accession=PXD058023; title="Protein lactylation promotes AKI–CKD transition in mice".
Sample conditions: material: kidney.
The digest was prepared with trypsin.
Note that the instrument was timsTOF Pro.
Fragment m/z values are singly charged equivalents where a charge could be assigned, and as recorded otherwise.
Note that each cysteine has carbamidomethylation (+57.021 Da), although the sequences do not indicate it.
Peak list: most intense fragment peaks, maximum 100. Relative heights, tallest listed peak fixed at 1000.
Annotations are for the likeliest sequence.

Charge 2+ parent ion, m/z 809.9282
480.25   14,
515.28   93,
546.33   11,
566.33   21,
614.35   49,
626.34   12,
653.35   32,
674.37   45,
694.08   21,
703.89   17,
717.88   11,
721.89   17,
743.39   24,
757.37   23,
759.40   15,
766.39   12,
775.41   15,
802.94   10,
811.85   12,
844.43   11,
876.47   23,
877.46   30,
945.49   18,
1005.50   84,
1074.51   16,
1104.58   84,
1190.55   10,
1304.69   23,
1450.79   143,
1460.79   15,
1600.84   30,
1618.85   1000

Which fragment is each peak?
y6 (674.37), y7 (775.41), y8 (876.47), y9 (1005.50), y10 (1104.58), y11 (1304.69), y13 (1460.79), b5 (515.28), b6 (614.35), b7 (743.39), b8 (844.43), b9 (945.49), b10 (1074.51), y13-H2O++ (721.89), precursor (1618.85)

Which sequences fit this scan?
SAGVK[Lactyl]VETTEDLVAK
Estimated probability: 0.90

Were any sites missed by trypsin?
It has none.

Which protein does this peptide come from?
Electron transfer flavoprotein subunit beta (Etfb, Q9DCW4), residues 234 to 248.